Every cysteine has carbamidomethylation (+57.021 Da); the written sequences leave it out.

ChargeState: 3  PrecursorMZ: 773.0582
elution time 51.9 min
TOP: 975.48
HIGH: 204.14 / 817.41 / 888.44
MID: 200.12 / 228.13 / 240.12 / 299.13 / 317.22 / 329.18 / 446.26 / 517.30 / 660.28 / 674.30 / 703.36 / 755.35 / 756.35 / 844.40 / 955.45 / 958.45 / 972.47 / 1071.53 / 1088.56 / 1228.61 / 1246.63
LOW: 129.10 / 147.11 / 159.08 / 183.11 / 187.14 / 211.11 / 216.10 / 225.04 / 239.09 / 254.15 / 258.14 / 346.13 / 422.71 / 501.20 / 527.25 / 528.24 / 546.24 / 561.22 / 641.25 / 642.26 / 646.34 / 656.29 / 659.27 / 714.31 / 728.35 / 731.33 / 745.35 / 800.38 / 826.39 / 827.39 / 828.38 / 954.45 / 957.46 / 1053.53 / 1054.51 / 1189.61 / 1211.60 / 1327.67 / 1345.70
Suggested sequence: INTSEEVAQVGTISANGEAEIGK [almost certain, 99%]
Mods: none
Elemental formula: C96H161N27O39
Calculated mass: 2316.1445 Da
Intensity explained: 77%
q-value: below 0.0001
Measured neutral mass: 2316.153 Da
Residues whose order the peaks leave open: I1-N2, S4-E6, V7-A8
Marked peaks:
147.11 y1
204.14 y2
317.22 y3
446.26 y4
517.30 y5
646.34 y6
703.36 y7
817.41 y8
888.44 y9
975.48 y10
1088.56 y11
1189.61 y12
1246.63 y13
1345.70 y14
228.13 b2
329.18 b3
674.30 b6
844.40 b8
972.47 b9
1071.53 b10
129.10 y1-H2O
800.38 y8-NH3
957.46 y10-H2O
958.45 y10-NH3
1228.61 y13-H2O
211.11 b2-NH3
527.25 b5-H2O
656.29 b6-H2O
755.35 b7-H2O
756.35 b7-NH3
826.39 b8-H2O
827.39 b8-NH3
954.45 b9-H2O
955.45 b9-NH3
1053.53 b10-H2O
1054.51 b10-NH3
1211.60 b12-H2O
159.08 int(GT)
216.10 int(NT)
346.13 int(SEE)

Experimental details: Sample origin: Brucella abortus. Recorded for this sample: strain: 104-M; material: cells. Protease: trypsin. Acquisition was done on Q Exactive.